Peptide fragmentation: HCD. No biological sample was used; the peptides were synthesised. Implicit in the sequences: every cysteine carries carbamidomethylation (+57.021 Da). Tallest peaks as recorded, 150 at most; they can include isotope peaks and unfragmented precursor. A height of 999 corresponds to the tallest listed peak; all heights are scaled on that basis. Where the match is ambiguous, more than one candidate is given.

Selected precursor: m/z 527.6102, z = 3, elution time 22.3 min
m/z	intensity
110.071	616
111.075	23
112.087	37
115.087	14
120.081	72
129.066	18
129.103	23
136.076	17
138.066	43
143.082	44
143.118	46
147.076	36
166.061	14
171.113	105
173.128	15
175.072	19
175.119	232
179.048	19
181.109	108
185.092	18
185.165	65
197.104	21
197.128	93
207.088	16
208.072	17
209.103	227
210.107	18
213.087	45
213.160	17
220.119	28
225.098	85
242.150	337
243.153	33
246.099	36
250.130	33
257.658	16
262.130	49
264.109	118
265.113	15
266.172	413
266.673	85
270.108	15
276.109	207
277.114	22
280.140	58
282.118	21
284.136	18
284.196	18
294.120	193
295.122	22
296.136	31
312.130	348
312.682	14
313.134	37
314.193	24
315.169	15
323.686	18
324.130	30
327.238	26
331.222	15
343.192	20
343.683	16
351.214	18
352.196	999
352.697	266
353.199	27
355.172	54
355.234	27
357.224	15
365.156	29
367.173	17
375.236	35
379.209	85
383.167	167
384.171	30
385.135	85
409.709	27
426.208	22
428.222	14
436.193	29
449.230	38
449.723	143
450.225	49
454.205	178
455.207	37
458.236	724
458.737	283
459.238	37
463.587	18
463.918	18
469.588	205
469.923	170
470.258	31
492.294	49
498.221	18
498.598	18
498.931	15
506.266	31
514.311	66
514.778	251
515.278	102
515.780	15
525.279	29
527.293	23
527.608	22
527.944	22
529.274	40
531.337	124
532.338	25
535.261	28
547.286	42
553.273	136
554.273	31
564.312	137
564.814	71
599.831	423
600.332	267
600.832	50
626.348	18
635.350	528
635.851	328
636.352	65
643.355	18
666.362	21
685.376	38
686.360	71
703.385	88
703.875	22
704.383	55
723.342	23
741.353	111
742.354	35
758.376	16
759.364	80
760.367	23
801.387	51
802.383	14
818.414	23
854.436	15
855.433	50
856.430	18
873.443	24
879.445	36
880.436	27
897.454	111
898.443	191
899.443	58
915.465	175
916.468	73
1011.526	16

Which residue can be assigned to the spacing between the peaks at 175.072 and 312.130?
A difference of 137.058 is observed; it matches histidine (H), residue mass 137.059.

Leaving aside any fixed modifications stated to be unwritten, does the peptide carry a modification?
No.

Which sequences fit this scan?
SSHAAVIPDGDSIRR
Reliability: high

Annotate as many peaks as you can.
- 352.196: y6²⁺
- 458.236: y8²⁺
- 110.071: imm(H)
- 635.350: y12²⁺
- 599.831: y11²⁺
- 266.172: y4²⁺
- 312.130: b3
- 242.150: internal AAV
- 635.851: y12²⁺ iso1
- 458.737: y8²⁺ iso1
- 600.332: y11²⁺ iso1
- 352.697: y6²⁺ iso1
- 514.778: y9²⁺
- 175.119: y1
- 209.103: internal HA
- 469.588: y13³⁺
- 294.120: b3-H2O
- 898.443: y8-NH3
- 454.205: b5
- 915.465: y8
- 469.923: y13³⁺ iso1
- 383.167: b4
- 449.723: y8-NH3²⁺
- 564.312: y10²⁺
- 553.273: b6
- 531.337: y4
- 897.454: y8-H2O
- 181.109: internal HA-CO
- 171.113: internal AV
- 515.278: y9²⁺ iso1
- 703.385: y6
- 379.209: internal HAAV
- 266.673: y4²⁺ iso1
- 385.135: internal PDGD
- 225.098: internal SH
- 916.468: y8 iso1
- 686.360: y6-NH3
- 564.814: y10²⁺ iso1
- 514.311: y4-NH3
- 185.165: internal VI-CO
- 636.352: y12²⁺ iso2
- 280.140: internal HAA
- 899.443: y8-NH3 iso1
- 704.383: y6 iso1
- 355.172: a4
- 801.387: y7-NH3
- 600.832: y11²⁺ iso2
- 450.225: y8-NH3²⁺ iso1
- 143.118: internal AV-CO
- 213.087: internal PD
- 143.082: internal AA
- 449.230: y8-H2O²⁺
- 685.376: y6-H2O
- 455.207: b5 iso1
- 313.134: b3 iso1
- 112.087: imm(R-NH3)
- 459.238: y8²⁺ iso2
- 147.076: a2
- 243.153: internal AAV iso1
- 554.273: b6 iso1
- 296.136: internal SHA
- 506.266: y9-NH3²⁺
- 470.258: y13³⁺ iso2
- 384.171: b4 iso1
- 525.279: a6
- 436.193: b5-H2O
- 365.156: b4-H2O
- 535.261: b6-H2O
- 355.234: internal AAVI
- 409.709: y7²⁺
- 353.199: y6²⁺ iso2
- 532.338: y4 iso1
- 314.193: y2-NH3
- 111.075: imm(H) iso1
- 818.414: y7
- 426.208: a5
- 527.944: precursor³⁺ iso1
- 703.875: y13²⁺
- 527.608: precursor³⁺
- 295.122: b3-H2O iso1
- 197.104: internal SH-CO
- 666.362: b7
- 343.192: y6-H2O²⁺
- 175.072: b2
- 626.348: y12-H2O²⁺
- 210.107: internal HA iso1
- 284.136: a3
- 498.598: y14³⁺
- 323.686: y5²⁺
- 284.196: internal AVI
- 185.092: internal PD-CO
- 367.173: internal SHAA
- 213.160: internal VI
- 257.658: y4-NH3²⁺
- 207.088: internal SH-H2O
- 343.683: y6-NH3²⁺
- 1011.526: y9-NH3
- 270.108: internal PDG
- 357.224: internal SIR
- 331.222: y2
- 498.931: y14³⁺ iso1
- 515.780: y9²⁺ iso2
- 315.169: y5-NH3²⁺
- 115.087: internal AA-CO
- 802.383: y7-NH3 iso1